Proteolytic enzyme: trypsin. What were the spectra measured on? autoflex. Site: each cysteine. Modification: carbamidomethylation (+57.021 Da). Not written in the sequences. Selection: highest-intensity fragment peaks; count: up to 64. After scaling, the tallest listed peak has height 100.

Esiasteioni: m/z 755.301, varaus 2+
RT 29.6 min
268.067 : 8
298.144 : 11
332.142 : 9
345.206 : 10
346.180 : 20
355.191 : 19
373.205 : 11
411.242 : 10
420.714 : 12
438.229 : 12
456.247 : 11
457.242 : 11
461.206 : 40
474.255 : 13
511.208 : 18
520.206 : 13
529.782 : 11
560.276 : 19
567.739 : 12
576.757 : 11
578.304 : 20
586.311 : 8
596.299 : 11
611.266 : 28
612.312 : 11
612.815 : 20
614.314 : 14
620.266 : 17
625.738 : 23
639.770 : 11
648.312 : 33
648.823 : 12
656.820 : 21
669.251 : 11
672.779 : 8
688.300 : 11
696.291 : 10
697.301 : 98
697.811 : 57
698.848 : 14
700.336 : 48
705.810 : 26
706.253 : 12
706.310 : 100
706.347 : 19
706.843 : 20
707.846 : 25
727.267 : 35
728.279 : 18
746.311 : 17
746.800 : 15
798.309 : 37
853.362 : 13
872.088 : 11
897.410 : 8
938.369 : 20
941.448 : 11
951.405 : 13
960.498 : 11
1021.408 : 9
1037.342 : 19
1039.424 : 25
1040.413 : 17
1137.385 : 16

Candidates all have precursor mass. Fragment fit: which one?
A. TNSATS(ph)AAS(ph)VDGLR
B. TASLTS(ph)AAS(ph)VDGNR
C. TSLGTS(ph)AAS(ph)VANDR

Result: B, TASLTS(ph)AAS(ph)VDGNR. The number of matched b and y ions is 0 for A, 10 for B and 0 for C.

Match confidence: high, 85%
Competing matches: TASLT(ph)SAAS(ph)VDGNR (very low, 15%)
Annotation (first sequence): 706.31 is precursor-H3PO4^2, 700.34 is y7-H3PO4, 461.21 is y4, 798.31 is y7, 727.27 is y6, 1039.42 is y10-H3PO4, 625.74 is y11^2, 938.37 is y9-H3PO4, 346.18 is y3, 560.28 is y5, 355.19 is b4-H2O, 620.27 is y12-H3PO4^2, 1137.39 is y10, 614.31 is b7-H3PO4, 520.21 is y10-H3PO4^2, 951.41 is b10-H3PO4, 474.26 is b5, 373.21 is b4, 456.25 is b5-H2O, 576.76 is y11-H3PO4^2, 669.25 is y12^2